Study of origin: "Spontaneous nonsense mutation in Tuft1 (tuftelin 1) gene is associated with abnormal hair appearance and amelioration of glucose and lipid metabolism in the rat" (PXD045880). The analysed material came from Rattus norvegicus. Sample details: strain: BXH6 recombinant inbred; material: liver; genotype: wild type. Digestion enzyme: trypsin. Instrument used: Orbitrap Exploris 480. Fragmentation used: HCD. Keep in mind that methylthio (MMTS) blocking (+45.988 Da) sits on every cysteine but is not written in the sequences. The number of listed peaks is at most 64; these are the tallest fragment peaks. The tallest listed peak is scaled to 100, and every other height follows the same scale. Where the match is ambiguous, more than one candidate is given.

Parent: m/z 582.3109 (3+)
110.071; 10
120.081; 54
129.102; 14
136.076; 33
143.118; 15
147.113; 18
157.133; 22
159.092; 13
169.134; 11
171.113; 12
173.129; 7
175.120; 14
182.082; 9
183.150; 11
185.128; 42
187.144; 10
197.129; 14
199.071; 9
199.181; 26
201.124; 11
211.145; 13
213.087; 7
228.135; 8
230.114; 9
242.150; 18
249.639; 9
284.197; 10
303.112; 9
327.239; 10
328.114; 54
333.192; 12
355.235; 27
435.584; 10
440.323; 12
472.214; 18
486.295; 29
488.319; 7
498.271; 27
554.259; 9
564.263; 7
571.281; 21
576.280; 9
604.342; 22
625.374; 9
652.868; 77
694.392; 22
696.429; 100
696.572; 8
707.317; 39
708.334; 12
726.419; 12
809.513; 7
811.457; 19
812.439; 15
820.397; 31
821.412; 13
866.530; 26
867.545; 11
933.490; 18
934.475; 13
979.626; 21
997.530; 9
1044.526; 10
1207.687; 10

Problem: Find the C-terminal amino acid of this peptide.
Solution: K, that is, lysine.

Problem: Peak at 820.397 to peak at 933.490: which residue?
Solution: The distance between the peaks is 113.093, which fits the residue mass of leucine or isoleucine (L/I), 113.084.

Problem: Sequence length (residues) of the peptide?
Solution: The peptide is 14 residues long.

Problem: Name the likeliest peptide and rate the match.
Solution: TQNQVLQLIMQDWK 99%

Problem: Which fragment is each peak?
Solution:
ion	m/z
y1	147.113
y2	333.192
y4	576.280
y5	707.317
y6	820.397
y7	933.490
b2	230.114
b4	472.214
b5	571.281
b7	812.439
y1-H2O	129.102
y8-NH3	1044.526
b2-NH3	213.087
b5-NH3	554.259
immonium W	159.092

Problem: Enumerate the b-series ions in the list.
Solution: b2, b4, b5 and b7.

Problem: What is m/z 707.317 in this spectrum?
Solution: The peak at m/z 707.317 is assigned to y5, which represents the last 5 residues (MQDWK), charge 1+.

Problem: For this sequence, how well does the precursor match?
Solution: The calculated value is m/z 582.3065, and the resulting error is +7.5 ppm.